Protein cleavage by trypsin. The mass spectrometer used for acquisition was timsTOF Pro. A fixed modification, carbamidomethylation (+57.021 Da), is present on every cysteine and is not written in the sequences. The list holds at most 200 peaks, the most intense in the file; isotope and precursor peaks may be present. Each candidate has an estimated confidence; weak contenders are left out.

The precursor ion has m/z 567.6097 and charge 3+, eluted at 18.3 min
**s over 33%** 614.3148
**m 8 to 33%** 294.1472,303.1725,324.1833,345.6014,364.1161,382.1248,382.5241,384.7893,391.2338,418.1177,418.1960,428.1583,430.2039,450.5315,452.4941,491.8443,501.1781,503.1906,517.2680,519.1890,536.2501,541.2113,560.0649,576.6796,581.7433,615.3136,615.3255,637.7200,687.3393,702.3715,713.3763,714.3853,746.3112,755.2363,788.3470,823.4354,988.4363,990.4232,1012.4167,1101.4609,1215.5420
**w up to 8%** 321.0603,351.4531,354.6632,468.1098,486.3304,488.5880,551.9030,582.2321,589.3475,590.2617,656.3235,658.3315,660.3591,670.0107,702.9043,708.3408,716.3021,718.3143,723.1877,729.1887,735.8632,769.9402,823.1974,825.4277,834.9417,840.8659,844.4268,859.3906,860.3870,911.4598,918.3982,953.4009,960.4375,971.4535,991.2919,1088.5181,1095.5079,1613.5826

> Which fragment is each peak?
y2+ = 303.1725, y3+ = 418.1960, y4+ = 517.2680, y5+ = 614.3148, y6+ = 713.3763, y11++ = 660.3591, b3+ = 382.1248, b4+ = 519.1890, b6+ = 746.3112, b7+ = 859.3906, b7++ = 430.2039, b8+ = 988.4363, b3-H2O+ = 364.1161, b4-H2O+ = 501.1781, a6+ = 718.3143, a8+ = 960.4375, y5+ iso1 = 615.3136, y6+ iso1 = 714.3853, b7+ iso1 = 860.3870

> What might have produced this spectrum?
EDHHVQLEVPVDQR
Est. probability: 99%